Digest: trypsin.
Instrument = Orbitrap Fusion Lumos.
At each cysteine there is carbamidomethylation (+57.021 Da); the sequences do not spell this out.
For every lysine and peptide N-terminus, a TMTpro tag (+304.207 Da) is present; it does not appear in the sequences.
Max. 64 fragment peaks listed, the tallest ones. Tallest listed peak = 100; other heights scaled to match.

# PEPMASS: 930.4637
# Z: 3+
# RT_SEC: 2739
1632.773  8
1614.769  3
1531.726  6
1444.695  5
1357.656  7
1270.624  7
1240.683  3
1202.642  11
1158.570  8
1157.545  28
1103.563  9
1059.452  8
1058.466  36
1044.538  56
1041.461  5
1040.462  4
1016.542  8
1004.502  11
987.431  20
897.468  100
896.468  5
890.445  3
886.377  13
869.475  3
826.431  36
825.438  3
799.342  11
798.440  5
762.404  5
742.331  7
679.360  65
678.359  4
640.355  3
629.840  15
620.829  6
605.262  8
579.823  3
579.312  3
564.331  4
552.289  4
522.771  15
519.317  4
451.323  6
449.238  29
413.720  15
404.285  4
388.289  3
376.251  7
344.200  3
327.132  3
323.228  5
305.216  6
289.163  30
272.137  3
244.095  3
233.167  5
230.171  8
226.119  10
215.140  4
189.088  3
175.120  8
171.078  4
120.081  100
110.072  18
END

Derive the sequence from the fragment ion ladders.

Precursor neutral mass is 2788.369 Da (m/z 930.4637, charge state 3+).

y series, reading in from the C-terminus, initial value water plus a proton (19.018):
y1 175.120: +156.102 = R
y2 289.163: +114.043 = N
y? 605.262: +316.099 = unidentified residues
y? 742.331: +137.069 = H
y? 799.342: +57.011 = G
y? 886.377: +87.035 = S
y? 987.431: +101.054 = T
y? 1058.466: +71.035 = A
y? 1157.545: +99.079 = V
y? 1270.624: +113.079 = L/I
y? 1357.656: +87.032 = S
y? 1444.695: +87.039 = S
y? 1531.726: +87.031 = S
y? 1632.773: +101.047 = T
Step from the last y ion to MH+: 1156.60 = unidentified residues

The b series goes from the N-terminus, and its starting value is a proton (1.007):
b1 376.251: +375.244 = A with the terminal +304.21
b3 564.331: +188.080 = maybe G + M, or S + T; order not shown
b4 679.360: +115.029 = D
b5 826.431: +147.071 = F
b6 897.468: +71.037 = A
b7 1044.538: +147.070 = F

The complement of y 1632.773 lies 113.07 from b 1044.538: L/I

These singly charged ions give only part of the sequence: A[188.080 Da]DFAFLTSSSLVATSGH[316.099 Da]NR. Mass does not tell L from I, so L stands for either.

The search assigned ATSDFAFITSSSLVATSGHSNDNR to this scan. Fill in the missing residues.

Gap 188.080 -> TS (188.080)
Gap 316.099 -> SND (316.102)
Peptide mass: 2788.359 Da (calculated).

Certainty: secure, 99%
Annotation:
  110.072 imm(H)
  120.081 imm(F)
  171.078 internal TS-H2O
  175.120 y1
  189.088 internal TS
  215.140 internal IT
  272.137 y2-NH3
  289.163 y2
  305.216 intact tag
  376.251 b1
  564.331 b3
  605.262 y5
  679.360 b4
  742.331 y6
  798.440 a5
  799.342 y7
  826.431 b5
  869.475 a6
  886.377 y8
  897.468 b6
  987.431 y9
  1016.542 a7
  1040.462 y10-H2O
  1041.461 y10-NH3
  1044.538 b7
  1058.466 y10
  1157.545 y11
  1240.683 b9-H2O
  1270.624 y12
  1357.656 y13
  1444.695 y14
  1531.726 y15
  1614.769 y16-H2O
  1632.773 y16